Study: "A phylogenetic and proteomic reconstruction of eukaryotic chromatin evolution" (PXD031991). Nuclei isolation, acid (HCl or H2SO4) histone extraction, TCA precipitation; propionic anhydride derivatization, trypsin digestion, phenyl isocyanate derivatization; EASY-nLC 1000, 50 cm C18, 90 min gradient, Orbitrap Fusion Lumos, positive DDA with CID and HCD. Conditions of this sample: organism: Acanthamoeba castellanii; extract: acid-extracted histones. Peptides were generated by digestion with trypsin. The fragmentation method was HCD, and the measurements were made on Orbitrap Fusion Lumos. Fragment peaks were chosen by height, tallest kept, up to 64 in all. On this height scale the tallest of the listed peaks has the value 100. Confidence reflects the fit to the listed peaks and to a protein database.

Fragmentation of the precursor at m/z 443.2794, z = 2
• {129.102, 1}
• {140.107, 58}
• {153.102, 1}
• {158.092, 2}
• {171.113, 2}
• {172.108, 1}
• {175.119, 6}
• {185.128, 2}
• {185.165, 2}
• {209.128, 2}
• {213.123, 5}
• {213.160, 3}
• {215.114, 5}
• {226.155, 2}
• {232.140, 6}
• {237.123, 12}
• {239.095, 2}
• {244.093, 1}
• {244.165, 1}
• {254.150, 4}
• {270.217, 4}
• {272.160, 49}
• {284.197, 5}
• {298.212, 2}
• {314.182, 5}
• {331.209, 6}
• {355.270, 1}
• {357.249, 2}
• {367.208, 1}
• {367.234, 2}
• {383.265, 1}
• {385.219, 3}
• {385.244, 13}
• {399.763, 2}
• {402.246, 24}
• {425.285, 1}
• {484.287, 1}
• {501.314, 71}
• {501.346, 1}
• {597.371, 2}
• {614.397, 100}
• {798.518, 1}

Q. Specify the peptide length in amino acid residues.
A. It contains 8 residues.

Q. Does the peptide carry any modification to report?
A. Affirmative: propionylation on K2.

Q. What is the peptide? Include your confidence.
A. SK[Propionyl]IVAVGR
Confidence: 0.90

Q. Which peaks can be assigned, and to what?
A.
y1-NH3+	158.092
int VA	171.113
y1+	175.119
int IV-CO	185.165
int IV	213.160
y2-NH3+	215.114
y2+	232.140
a2+	244.165
b2-H2O+	254.150
int K[Propionyl]I-CO	270.217
b2+	272.160
int IVA	284.197
int K[Propionyl]I	298.212
y3-NH3+	314.182
y3+	331.209
a3+	357.249
b3-H2O+	367.234
int IVAV	383.265
y4-NH3+	385.219
b3+	385.244
y7++	399.763
y4+	402.246
y5-NH3+	484.287
y5+	501.314
y6-NH3+	597.371
y6+	614.397
y7+	798.518

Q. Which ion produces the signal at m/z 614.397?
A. Peak m/z 614.397 -> y6+: the last 6 residues (IVAVGR), charge 1+.

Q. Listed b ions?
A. b2 and b3.